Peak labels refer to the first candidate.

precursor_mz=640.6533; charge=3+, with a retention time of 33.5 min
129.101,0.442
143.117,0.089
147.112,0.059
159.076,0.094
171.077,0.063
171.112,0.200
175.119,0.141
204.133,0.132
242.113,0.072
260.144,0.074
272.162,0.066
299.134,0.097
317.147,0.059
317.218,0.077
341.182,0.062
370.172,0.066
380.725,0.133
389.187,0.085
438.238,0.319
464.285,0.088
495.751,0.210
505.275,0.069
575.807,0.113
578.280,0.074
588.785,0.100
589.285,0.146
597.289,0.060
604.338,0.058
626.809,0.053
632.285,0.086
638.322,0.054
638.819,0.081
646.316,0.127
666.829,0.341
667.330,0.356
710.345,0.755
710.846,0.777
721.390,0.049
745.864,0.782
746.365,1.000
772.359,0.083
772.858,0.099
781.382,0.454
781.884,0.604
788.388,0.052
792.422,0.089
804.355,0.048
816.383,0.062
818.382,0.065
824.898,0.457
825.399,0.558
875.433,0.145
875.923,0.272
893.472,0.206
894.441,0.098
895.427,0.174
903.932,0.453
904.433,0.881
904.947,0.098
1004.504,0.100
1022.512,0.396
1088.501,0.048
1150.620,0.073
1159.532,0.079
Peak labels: a(2) = 143.117 | int GT = 159.076 | b(2) = 171.112 | y(1) = 175.119 | b(3) = 272.162 | int GTSA = 317.147 | b(4)-H2O = 341.182 | y(7)²⁺ = 380.725 | y(8)²⁺ = 438.238 | y(9)²⁺ = 495.751 | y(5) = 505.275 | y(11)²⁺ = 588.785 | y(6) = 604.338 | y(12)²⁺ = 638.322 | y(12)²⁺ M+1 = 638.819 | y(13)²⁺ = 666.829 | y(13)²⁺ M+1 = 667.330 | y(14)²⁺ = 710.345 | y(14)²⁺ M+1 = 710.846 | y(15)²⁺ = 745.864 | y(15)²⁺ M+1 = 746.365 | y(16)²⁺ = 781.382 | y(16)²⁺ M+1 = 781.884 | y(17)-NH3²⁺ = 816.383 | y(17)²⁺ = 824.898 | y(17)²⁺ M+1 = 825.399 | y(19)-NH3²⁺ = 895.427 | y(19)²⁺ = 903.932 | y(19)²⁺ M+1 = 904.433 | y(10)-NH3 = 1088.501 | y(11)-NH3 = 1159.532
Top candidate: IGTSAASGVADDDRVSAATR (very high, 99%)
Elemental formula: C76H130N26O32 | Precursor mass error: +1.9 ppm | Share of listed intensity explained: 72% | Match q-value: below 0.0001 | Protein: EF hand domain-containing protein (TGME49_216620, A0A125YJZ8) | Residues: 2621-2640 | Organism: Toxoplasma gondii | Order not shown by the fragments: A10-D11, S16-T19
Further peaks fit a co-eluting peptide: MKETAEQFLGK [z=2] - y(1) = 147.112 | y(2) = 204.133 | b(2) = 260.144 | y(3) = 317.218 | b(3) = 389.187 | y(4) = 464.285 | y(6) = 721.390 | y(7) = 792.422 | y(8) = 893.472 | y(9) = 1022.512

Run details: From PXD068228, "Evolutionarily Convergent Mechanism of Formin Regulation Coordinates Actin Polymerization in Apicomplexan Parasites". organism=Toxoplasma gondii ME49. Conditions of this sample: strain: ME49; extract: in-gel tryptic digest. Digest: trypsin. Acquired on Orbitrap Eclipse.